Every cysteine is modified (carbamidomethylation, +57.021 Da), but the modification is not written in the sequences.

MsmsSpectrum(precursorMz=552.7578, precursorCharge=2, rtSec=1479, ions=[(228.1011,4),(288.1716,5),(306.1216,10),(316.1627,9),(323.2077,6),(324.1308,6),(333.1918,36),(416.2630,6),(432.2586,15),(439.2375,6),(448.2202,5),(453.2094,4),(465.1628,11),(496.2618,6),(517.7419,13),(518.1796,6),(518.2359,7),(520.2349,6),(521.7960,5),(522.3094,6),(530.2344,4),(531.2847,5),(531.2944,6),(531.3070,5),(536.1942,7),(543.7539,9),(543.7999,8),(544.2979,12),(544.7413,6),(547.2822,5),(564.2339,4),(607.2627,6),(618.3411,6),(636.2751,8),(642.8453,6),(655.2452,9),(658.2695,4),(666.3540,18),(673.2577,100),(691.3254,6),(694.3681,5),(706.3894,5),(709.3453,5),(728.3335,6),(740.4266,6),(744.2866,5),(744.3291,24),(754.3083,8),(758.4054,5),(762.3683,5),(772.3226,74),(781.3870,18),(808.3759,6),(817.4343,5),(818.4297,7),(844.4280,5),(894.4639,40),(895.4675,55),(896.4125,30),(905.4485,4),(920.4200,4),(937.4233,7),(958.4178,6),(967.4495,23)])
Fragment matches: 333.1918 = y2 +WK | 432.2586 = y3 +V | 547.2822 = y4 +D | 694.3681 = y5 +F | 781.3870 = y6 +S | 896.4125 = y7 +D | 967.4495 = y8 +A | 324.1308 = b3 +HAD | 673.2577 = b6 +SFD | 772.3226 = b7 +V | 958.4178 = b8 +W | 316.1627 = y2-NH3 | 306.1216 = b3-H2O | 655.2452 = b6-H2O | 754.3083 = b7-H2O | 744.3291 = a7 | 543.7539 = parent-H2O(2+) | 465.1628 = internal DSFD
Putative peptide: HADSFDVWK
Assignment confidence: high
Competing matches: none in contention
Modified residues: none
Calculated mass: 1103.5036 Da
Precursor mass error: -2.3 ppm
Bond coverage: 8 of 8

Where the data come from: The material is from Flavobacterium sp. F52. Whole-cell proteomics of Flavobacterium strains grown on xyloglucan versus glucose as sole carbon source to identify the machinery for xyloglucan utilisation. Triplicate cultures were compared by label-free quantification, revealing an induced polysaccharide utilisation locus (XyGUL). Conditions of this sample: strain: DSM2064 (UW101); material: whole cells; medium: minimal A medium with xyloglucan. The proteins underwent trypsin digestion. The mass spectrometer used for acquisition was Orbitrap Fusion.